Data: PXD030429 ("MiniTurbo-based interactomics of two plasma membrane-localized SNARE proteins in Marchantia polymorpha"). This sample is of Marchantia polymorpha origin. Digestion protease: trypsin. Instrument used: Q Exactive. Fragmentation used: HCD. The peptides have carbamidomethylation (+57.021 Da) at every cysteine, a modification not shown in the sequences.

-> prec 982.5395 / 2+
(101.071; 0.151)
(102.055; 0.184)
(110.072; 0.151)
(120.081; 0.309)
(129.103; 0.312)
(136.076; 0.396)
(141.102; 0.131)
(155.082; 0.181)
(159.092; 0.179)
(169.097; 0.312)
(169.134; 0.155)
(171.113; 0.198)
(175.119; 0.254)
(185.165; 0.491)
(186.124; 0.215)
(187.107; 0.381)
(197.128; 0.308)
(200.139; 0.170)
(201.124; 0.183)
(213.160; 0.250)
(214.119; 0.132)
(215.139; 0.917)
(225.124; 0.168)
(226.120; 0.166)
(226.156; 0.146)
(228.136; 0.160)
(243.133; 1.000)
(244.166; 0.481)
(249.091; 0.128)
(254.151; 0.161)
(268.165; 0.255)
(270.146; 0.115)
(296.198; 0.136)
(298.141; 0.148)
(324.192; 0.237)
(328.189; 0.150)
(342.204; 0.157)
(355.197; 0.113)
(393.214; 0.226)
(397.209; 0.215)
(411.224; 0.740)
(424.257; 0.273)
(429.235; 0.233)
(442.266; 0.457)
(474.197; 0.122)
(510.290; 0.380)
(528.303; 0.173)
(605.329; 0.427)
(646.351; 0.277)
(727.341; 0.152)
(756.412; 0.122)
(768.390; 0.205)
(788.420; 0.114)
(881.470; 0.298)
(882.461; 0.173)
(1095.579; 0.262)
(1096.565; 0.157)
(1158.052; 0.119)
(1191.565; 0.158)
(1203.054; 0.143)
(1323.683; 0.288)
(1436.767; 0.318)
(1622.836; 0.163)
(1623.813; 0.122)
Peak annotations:
244.166  y2
442.266  y4
605.329  y5
768.390  y6
881.470  y7
1095.579  y9
1323.683  y11
1436.767  y12
243.133  b2
342.204  b3
429.235  b4
528.303  b5
756.412  b7
129.103  y1-H2O
226.156  y2-H2O
328.189  y3-NH3
424.257  y4-H2O
225.124  b2-H2O
324.192  b3-H2O
411.224  b4-H2O
510.290  b5-H2O
102.055  a1
215.139  a2
169.097  VS-H2O internal
185.165  IV-CO internal
187.107  VS internal
213.160  IV internal
136.076  imm(Y)
Leading candidate: EIVSVLDLDVLYYPTPK
Conf.: 0.99
Modifications: none
Formula: C93H146N18O28
Precursor mass error: +4.6 ppm
Bond coverage: 12 of 16
Measured neutral mass: 1963.064 Da
Order not fixed by the main ion series: E1-I2, D9-V10, P14-T15, P16-K17